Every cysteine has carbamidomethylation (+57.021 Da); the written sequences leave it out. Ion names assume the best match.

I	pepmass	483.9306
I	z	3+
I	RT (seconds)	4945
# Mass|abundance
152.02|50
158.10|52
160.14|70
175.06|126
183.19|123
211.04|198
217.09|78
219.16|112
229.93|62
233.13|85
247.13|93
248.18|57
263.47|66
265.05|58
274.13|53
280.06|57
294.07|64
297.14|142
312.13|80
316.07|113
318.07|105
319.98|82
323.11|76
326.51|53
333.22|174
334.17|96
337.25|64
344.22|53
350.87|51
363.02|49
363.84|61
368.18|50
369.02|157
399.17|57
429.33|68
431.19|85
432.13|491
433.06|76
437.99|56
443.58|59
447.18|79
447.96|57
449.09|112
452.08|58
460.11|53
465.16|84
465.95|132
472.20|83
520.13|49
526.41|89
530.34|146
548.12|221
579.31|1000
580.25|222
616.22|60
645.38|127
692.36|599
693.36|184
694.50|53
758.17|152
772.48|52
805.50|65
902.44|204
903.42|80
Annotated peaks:
y1: 175.06
y3: 333.22
y4: 432.13
y5: 579.31
y6: 692.36
y7: 805.50
y8: 902.44
b2: 233.13
b3: 319.98
b4: 449.09
b5: 548.12
b6: 645.38
b6++: 323.11
b7: 758.17
y3-NH3: 316.07
b4-H2O: 431.19
y4 isotope: 433.06
y5 isotope: 580.25
y6 isotope: 693.36
y8 isotope: 903.42
First choice: MTSEVPIIFVSAR - 99%
PTMs: none; Mass error: +0.2 ppm; Explained intensity: 56%; Bonds covered: 10 of 12; Protein match: Stage 0 sporulation protein A homolog (HMPREF0389_00698, D6GPS5); Residues: 69-81; Residues whose order the peaks leave open: M1-T2, S11-A12

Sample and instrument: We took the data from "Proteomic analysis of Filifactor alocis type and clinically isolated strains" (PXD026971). Taxon: Filifactor alocis. Recorded for this sample: material: cells; medium: fastidious anaerobe agar; time: 3 days; extract: tryptic digest (PreOmics iST). The proteins had been digested by trypsin. The instrument was Orbitrap Fusion, and the fragmentation method was HCD. Fragment tolerance: 0.5 m/z.